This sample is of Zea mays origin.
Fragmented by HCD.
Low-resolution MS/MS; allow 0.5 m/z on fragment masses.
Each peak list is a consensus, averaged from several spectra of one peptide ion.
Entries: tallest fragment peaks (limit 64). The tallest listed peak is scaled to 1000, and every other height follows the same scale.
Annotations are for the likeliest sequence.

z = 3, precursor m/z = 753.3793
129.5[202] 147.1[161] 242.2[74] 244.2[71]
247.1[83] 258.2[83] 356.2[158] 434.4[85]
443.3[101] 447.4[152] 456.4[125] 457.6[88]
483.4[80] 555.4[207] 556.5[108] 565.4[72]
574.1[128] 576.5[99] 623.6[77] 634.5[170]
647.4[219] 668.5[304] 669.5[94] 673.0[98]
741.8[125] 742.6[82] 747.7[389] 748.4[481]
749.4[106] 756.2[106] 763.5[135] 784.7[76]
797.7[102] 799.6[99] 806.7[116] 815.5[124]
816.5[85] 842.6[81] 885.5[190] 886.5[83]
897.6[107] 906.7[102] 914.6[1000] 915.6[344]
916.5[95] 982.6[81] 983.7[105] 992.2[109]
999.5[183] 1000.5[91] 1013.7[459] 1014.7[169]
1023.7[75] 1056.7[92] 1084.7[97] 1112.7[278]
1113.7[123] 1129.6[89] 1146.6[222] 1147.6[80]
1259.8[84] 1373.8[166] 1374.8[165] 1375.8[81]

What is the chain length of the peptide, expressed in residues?
The peptide has 20 residues.

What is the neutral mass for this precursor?
Result 2257.116 Da; calc: (m/z − 1.00728) × 3.

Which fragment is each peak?
914.6,b8
748.4,y7
1013.7,b9
747.7,parent-H2O+++
915.6,b8 M+1
668.5,b6
1112.7,b10
1146.6,y10
647.4,y6
555.4,b5
885.5,y8
999.5,y9
1014.7,b9 M+1
1373.8,b12
1374.8,b12 M+1
147.1,y1
447.4,y4
574.1,y10++
456.4,b4
1113.7,b10 M+1
806.7,b14++
992.2,b18++
897.6,b16-H2O++ or b8-NH3
756.2,b13++
749.4,y7 M+1
906.7,b16++
797.7,b14-H2O++
799.6,b7
576.5,y5
673.0,y12++
669.5,b6 M+1
1056.7,b19++
1000.5,y9 M+1
1129.6,y10-NH3
1259.8,b11
886.5,y8 M+1
1147.6,y10 M+1
623.6,y11++

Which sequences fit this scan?
1. RGIEVIMDVVFNHTAEGNEK [very high, 99%]

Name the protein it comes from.
Isoamylase SU1, chloroplastic (SU1, O22637), residues 335 to 354.

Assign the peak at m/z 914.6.
m/z 914.6 is labelled b8, which refers to the first 8 residues (RGIEVIMD), charge 1+.